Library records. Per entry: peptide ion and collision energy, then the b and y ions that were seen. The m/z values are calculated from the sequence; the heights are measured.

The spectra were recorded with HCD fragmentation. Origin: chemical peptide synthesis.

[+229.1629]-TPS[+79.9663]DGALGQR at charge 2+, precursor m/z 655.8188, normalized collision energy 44
175.1190	60	y1
303.1775	5	y2
331.2179	66	b1
360.1990	9	y3
473.2831	6	y4
544.3202	5	y5
601.3416	100	y6
716.3686	7	y7

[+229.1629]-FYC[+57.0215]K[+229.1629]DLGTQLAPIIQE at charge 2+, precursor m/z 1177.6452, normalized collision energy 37
276.1190	28	y2
377.2386	20	b1
389.2031	16	y3
540.3019	11	b2
599.3399	27	y5
722.3890	28	b8^2
786.4183	100	b9^2
842.9603	68	b10^2
878.4788	63	b11^2
1172.6174	26	b5
1571.8292	7	b9

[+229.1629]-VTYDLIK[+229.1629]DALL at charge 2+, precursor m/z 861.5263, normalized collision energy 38
329.2386	45	b1
430.2863	17	b2
565.3552	3	y8^2
593.3496	7	b3
646.4049	15	b7^2
703.9184	100	b8^2
708.3766	56	b4
739.4370	45	b9^2
788.5079	22	y5
795.9790	31	b10^2
821.4606	26	b5
901.5920	10	y6
934.5447	15	b6
1014.6760	19	y7
1129.7030	5	y8
1292.7664	6	y9
1393.8140	13	y10